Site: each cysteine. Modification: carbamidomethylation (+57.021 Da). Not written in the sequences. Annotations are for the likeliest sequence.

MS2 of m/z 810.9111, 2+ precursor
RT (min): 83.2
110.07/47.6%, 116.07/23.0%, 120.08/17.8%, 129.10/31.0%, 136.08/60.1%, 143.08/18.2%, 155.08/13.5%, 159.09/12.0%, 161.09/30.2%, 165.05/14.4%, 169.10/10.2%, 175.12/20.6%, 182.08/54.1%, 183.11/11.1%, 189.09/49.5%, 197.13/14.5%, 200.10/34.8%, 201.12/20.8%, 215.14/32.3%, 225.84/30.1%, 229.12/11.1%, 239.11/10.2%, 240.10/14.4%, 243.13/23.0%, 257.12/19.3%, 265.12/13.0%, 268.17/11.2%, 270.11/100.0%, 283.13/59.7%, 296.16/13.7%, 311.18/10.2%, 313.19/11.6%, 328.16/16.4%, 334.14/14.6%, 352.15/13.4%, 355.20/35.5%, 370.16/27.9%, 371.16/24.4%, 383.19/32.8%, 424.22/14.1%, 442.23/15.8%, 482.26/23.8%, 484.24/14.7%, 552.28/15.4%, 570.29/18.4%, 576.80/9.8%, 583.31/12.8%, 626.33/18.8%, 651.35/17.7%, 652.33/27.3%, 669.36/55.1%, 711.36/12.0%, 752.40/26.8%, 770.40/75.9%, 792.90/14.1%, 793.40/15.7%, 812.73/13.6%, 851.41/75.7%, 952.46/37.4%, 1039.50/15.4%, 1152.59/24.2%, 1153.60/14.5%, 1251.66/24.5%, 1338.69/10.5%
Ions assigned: {"182.08": "y1 +Y", "283.13": "y2 +T", "370.16": "y3 +S", "851.41": "y8", "952.46": "y9 +T", "243.13": "b2 +EL", "442.23": "b4 +AQ", "570.29": "b5 +Q", "669.36": "b6 +V", "770.40": "b7 +T", "1039.50": "b10 +PGD", "1152.59": "b11 +I", "1251.66": "b12 +V", "1338.69": "b13 +S", "265.12": "y2-H2O", "352.15": "y3-H2O", "296.16": "b3-H2O", "424.22": "b4-H2O", "552.28": "b5-H2O", "651.35": "b6-H2O", "652.33": "b6-NH3", "752.40": "b7-H2O", "215.14": "a2", "155.08": "internal-PG", "161.09": "internal-ST-CO", "183.11": "internal-VT-H2O", "189.09": "internal-ST", "200.10": "internal-AQ", "201.12": "internal-VT", "229.12": "internal-DI", "257.12": "internal-QQ", "270.11": "internal-PGD", "313.19": "internal-LAQ", "328.16": "internal-AQQ", "355.20": "internal-VTPG", "371.16": "internal-TPGD", "383.19": "internal-PGDI", "482.26": "internal-PGDIV", "136.08": "imm. Y"}
Proposed sequence: ELAQQVTPGDIVSTY (99%)
PTMs: none
Chemical formula: C71H113N17O26
Calculated mass: 1619.8043 Da
Precursor error: +2.1 ppm
Share of listed intensity explained: 74%
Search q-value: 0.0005
Source protein: Bromodomain-containing protein 7 (BRD7, Q9NPI1)
Protein's organism: Homo sapiens
Stretches of unproven order: E1-L2, A3-Q4, P8-D10

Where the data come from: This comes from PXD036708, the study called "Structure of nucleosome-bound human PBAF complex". Sample: Homo sapiens. Experimental condition: strain: Expi293F; material: purified recombinant PBAF complex bound to acetylated nucleosome; treatment: DSS cross-linking with ADP-BeF3. Enzyme used for proteolysis: trypsin. The spectra come from Q Exactive, and fragmentation was by HCD.